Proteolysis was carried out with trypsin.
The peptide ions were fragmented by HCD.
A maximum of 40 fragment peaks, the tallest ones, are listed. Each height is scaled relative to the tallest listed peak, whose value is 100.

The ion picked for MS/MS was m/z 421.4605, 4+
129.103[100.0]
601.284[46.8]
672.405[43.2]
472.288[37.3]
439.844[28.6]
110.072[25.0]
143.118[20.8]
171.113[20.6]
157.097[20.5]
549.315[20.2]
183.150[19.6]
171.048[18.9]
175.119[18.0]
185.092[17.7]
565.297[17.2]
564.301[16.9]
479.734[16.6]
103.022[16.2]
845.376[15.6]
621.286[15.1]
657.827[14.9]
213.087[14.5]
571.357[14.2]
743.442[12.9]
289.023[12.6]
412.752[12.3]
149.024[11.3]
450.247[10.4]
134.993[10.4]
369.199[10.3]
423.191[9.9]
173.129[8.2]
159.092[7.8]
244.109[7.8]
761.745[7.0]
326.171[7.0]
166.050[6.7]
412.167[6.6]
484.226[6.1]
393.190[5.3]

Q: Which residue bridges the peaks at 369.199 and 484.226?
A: A residue mass of 115.027, that of aspartate (D), matches the observed gap of 115.027.

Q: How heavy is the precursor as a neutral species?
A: 1681.813 Da, the result of (m/z minus 1.00728) times 4.

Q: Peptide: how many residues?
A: A total of 15 residues.

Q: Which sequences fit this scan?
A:
* GVDPIGWISHHDGHR (confident, 99%)

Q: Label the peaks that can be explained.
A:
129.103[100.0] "a2"
601.284[46.8] "y10++"
672.405[43.2] "none"
472.288[37.3] "none"
439.844[28.6] "none"
110.072[25.0] "H immonium"
143.118[20.8] "int IG-CO"
171.113[20.6] "int IG"
157.097[20.5] "b2"
549.315[20.2] "none"
183.150[19.6] "none"
171.048[18.9] "none"
175.119[18.0] "y1"
185.092[17.7] "int DP-CO"
565.297[17.2] "none"
564.301[16.9] "none"
479.734[16.6] "y8++"
103.022[16.2] "none"
845.376[15.6] "y7"
621.286[15.1] "y5"
657.827[14.9] "none"
213.087[14.5] "int DP"
571.357[14.2] "none"
743.442[12.9] "none"
289.023[12.6] "none"
412.752[12.3] "none"
149.024[11.3] "none"
450.247[10.4] "none"
134.993[10.4] "none"
369.199[10.3] "y3"
423.191[9.9] "y7++"
173.129[8.2] "none"
159.092[7.8] "W immonium"
244.109[7.8] "int GW"
761.745[7.0] "none"
326.171[7.0] "int DPI"
166.050[6.7] "none"
412.167[6.6] "none"
484.226[6.1] "y4"
393.190[5.3] "none"